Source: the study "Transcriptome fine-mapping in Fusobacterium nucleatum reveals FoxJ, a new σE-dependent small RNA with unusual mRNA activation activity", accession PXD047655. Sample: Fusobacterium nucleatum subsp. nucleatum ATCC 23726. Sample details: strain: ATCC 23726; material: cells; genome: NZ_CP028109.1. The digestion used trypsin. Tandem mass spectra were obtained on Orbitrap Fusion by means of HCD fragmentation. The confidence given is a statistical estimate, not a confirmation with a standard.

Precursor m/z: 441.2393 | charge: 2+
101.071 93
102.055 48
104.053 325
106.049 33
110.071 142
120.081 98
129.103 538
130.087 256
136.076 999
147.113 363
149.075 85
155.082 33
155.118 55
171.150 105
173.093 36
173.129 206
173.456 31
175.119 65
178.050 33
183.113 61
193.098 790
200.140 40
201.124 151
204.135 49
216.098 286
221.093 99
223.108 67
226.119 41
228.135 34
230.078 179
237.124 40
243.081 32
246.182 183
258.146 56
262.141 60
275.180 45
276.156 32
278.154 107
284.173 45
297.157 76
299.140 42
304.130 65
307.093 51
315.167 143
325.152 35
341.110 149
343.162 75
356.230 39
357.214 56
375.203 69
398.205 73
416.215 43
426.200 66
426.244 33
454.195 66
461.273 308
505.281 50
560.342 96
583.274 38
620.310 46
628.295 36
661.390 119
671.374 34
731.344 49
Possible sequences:
* GYTVSQVK, 99%
Formula: C39H64N10O13
Matched intensity: 65%
Bonds covered: 5 of 7
Source protein: Exodeoxyribonuclease 7 large subunit (xseA, Q8REN3)
Residues: 358-365
Observed mass: 880.464 Da
Residues the ladder does not order: G1-Y2, S5-Q6
Peak annotations: [(101.07, "imm(Q)"), (129.10, "y1-H2O"), (130.09, "y1-NH3"), (136.08, "imm(Y)"), (147.11, "y1"), (173.13, "TV-CO internal"), (183.11, "TV-H2O internal"), (193.10, "a2"), (200.14, "QV-CO internal"), (201.12, "TV internal"), (216.10, "SQ internal"), (221.09, "b2"), (228.14, "QV internal"), (246.18, "y2"), (297.16, "VSQ-H2O internal"), (304.13, "b3-H2O"), (315.17, "VSQ internal"), (356.23, "y3-H2O"), (357.21, "y3-NH3"), (416.22, "TVSQ internal"), (461.27, "y4"), (560.34, "y5"), (661.39, "y6")]